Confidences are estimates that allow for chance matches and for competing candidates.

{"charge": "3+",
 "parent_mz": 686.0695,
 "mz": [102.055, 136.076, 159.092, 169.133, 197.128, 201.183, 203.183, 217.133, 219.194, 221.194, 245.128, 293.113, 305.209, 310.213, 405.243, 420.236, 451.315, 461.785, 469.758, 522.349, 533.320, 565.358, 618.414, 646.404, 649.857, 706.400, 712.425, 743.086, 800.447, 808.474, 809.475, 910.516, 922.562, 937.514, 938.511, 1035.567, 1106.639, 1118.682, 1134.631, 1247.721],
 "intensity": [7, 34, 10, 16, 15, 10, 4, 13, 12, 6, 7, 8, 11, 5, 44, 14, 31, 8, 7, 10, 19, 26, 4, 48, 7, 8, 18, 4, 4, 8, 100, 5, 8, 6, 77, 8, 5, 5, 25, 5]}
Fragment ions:
451.315  y1 +K(itraq8)
565.358  y2 +N
712.425  y3 +F
405.243  y4++ +P
922.562  y5 +L
461.785  y5++
1118.682  y7 +PV
420.236  b1 +(itraq8)-D
533.320  b2 +L
646.404  b3 +L
809.475  b4 +Y
938.511  b5 +E
1035.567  b6 +P
1134.631  b7 +V
1247.721  b8 +L
618.414  a3
910.516  a5
1106.639  a7
169.133  int PV-CO
197.128  int PV
217.133  int PF-CO
245.128  int PF
293.113  int YE
310.213  int PVL
102.055  immonium E
136.076  immonium Y
305.209  whole tag
Possible identities:
1. (itraq8)-DLLYEPVLPFNK(itraq8), confident, 99%
PTMs: an iTRAQ 8-plex tag on the N-terminus and an iTRAQ 8-plex tag on K12
Molecular formula: C84[13C]14H154N20[15N]2O25
Calculated monoisotopic mass: 2055.1866 Da
Bonds covered: 11 of 11
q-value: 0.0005
Organism: Phaeodactylum tricornutum
Observed mass: 2055.187 Da
Order not fixed by the main ion series: none

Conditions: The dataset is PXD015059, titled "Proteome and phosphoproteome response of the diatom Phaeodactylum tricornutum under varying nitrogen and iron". Organism: Phaeodactylum tricornutum. Experimental condition: material: cells. Digestion enzyme: trypsin. Acquisition was done on LTQ Orbitrap Velos.